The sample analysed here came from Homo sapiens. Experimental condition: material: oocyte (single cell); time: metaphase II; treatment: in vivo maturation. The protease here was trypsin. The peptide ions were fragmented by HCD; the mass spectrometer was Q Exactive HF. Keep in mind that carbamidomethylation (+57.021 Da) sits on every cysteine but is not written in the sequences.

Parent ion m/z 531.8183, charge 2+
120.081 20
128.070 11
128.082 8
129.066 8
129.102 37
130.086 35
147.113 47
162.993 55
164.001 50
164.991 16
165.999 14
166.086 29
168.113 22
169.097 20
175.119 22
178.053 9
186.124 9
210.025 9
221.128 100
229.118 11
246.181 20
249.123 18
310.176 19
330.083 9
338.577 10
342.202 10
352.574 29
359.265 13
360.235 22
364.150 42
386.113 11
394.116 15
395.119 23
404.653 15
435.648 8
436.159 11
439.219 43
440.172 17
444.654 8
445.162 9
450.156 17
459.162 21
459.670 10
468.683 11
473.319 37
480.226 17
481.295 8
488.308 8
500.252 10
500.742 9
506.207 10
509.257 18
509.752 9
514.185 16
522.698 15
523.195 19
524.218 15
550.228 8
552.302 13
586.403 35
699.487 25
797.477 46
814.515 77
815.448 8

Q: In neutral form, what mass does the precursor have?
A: Computed: 1061.622 Da. Method: (m/z − 1.00728) × 2.

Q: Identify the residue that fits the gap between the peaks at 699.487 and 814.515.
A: Taking the difference yields 115.028, in agreement with aspartate (D), residue mass 115.027.

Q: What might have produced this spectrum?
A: TFDLLIGKR (confidence 99%)

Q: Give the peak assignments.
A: imm(F) = 120.08 | y1 = 175.12 | a2 = 221.13 | b2 = 249.12 | internal DLL = 342.20 | y3 = 360.24 | b3 = 364.15 | y4 = 473.32 | y8^2 = 481.30 | y5 = 586.40 | y6 = 699.49 | y7 = 814.52

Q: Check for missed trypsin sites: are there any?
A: Total missed: 1 (after K8).

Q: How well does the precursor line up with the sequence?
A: m/z calculated: 531.8189. Resulting error: -1.2 ppm.

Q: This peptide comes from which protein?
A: Arginase-2, mitochondrial (ARG2, P78540), residues 234 to 242.

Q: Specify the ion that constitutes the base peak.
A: The signal at m/z 221.128 corresponds to a2, namely the first 2 residues (TF), charge 1+, minus CO.